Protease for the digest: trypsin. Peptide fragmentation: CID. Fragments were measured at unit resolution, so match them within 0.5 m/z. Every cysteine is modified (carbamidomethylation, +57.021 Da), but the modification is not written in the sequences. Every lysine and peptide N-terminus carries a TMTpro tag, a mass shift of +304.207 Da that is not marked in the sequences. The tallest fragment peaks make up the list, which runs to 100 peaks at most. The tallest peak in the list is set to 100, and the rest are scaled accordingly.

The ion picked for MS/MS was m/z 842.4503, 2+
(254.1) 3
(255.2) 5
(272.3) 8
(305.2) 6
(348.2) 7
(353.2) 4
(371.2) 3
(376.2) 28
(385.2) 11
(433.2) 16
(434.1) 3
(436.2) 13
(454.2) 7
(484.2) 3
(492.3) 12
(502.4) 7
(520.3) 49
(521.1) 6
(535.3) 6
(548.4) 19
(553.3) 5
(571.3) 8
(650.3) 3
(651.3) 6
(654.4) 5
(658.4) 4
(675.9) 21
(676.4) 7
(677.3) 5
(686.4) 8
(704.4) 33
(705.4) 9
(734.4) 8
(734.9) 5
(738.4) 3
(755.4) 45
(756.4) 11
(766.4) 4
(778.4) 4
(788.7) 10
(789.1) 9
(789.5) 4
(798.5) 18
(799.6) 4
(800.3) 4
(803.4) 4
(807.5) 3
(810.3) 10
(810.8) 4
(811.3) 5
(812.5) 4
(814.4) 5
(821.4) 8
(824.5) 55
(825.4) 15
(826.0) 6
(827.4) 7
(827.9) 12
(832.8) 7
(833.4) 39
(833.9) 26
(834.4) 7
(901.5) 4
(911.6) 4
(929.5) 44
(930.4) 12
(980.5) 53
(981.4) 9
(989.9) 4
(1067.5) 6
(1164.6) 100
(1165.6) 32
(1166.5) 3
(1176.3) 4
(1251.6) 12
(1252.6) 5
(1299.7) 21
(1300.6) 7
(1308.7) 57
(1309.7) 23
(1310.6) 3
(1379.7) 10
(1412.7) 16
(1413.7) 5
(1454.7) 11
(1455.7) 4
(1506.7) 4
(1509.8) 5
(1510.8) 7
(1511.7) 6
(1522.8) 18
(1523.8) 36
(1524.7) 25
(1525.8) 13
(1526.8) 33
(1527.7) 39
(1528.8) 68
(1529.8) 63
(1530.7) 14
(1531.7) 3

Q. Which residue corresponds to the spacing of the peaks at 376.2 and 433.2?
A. The spacing of 57.0 matches glycine (G), whose residue mass is 57.0.

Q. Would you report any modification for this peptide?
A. No modification to report.

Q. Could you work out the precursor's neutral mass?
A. It comes to 1682.886 Da, via (m/z − 1.00728) × 2.

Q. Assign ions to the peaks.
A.
| m/z | ion |
|---|---|
| 272.3 | y(2) |
| 385.2 | y(3) |
| 571.3 | y(5) |
| 658.4 | y(6) |
| 755.4 | y(7) |
| 980.5 | y(9) |
| 1067.5 | y(10) |
| 1164.6 | y(11) |
| 1251.6 | y(12) |
| 1308.7 | y(13) |
| 376.2 | b(1) |
| 433.2 | b(2) |
| 520.3 | b(3) |
| 704.4 | b(5) |
| 929.5 | b(7) |
| 1299.7 | b(11) |
| 1412.7 | b(12) |
| 1509.8 | b(13) |
| 254.1 | y(2)-H2O |
| 255.2 | y(2)-NH3 |
| 553.3 | y(5)-H2O |
| 738.4 | y(7)-NH3 |
| 502.4 | b(3)-H2O |
| 686.4 | b(5)-H2O |
| 911.6 | b(7)-H2O |
| 348.2 | a(1) |
| 492.3 | a(3) |
| 676.4 | a(5) |
| 901.5 | a(7) |
| 833.4 | precursor-H2O^2 |
| 434.1 | b(2) iso1 |
| 521.1 | b(3) iso1 |
| 705.4 | b(5) iso1 |
| 756.4 | y(7) iso1 |
| 930.4 | b(7) iso1 |
| 981.4 | y(9) iso1 |
| 1165.6 | y(11) iso1 |
| 1252.6 | y(12) iso1 |
| 1300.6 | b(11) iso1 |
| 1309.7 | y(13) iso1 |
| 1413.7 | b(12) iso1 |

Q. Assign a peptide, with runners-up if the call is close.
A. AGSPSPQPSGELPR, probability 99%

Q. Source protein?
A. Rho GTPase-activating protein 45 (ARHGAP45, Q92619), residues 21 to 34.